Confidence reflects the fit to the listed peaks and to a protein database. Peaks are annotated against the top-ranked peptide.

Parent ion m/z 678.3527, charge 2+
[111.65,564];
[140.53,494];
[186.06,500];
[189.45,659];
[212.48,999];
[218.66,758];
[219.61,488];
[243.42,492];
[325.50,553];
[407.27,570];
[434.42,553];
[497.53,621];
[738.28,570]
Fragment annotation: none
Possible identities: unknown
Precursor neutral mass: 1354.691 Da

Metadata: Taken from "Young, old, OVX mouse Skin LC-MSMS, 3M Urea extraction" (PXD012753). The biological source of the sample is Mus musculus. The sample: material: ventral skin; extract: urea extraction. Which instrument? Q Exactive. Fragments were measured at unit resolution, so match them within 0.5 m/z.